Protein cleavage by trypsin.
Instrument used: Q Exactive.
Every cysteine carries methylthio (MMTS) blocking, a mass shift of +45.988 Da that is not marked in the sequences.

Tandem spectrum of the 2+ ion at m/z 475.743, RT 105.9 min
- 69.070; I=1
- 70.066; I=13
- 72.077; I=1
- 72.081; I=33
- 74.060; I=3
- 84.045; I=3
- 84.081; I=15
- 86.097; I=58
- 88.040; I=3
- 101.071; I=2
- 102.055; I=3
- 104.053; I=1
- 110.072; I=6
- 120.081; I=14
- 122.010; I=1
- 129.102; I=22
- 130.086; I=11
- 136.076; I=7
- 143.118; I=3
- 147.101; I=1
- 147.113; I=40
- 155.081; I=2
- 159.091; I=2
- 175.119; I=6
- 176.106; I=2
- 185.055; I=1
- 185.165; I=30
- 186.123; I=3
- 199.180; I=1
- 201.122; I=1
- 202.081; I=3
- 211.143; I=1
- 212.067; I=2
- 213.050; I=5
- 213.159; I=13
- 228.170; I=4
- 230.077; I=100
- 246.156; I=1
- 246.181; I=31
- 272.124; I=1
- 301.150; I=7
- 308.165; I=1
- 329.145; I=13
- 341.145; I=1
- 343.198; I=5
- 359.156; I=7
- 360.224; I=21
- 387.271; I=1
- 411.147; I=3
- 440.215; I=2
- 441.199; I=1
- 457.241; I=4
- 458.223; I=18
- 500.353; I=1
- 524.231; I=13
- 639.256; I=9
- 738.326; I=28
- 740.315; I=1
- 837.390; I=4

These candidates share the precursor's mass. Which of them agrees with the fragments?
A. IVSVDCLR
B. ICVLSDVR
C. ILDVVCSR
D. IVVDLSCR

IVVDLSCR, listed as D.

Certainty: almost certain, 99%
Assignments: 175.119 y_1 +R, 411.147 y_3 +SC, 524.231 y_4 +L, 639.256 y_5 +D, 738.326 y_6 +V, 837.390 y_7 +V, 213.159 b_2 +IV, 185.165 a_2, 72.081 imm(V), 86.097 imm(L/I), 88.040 imm(D)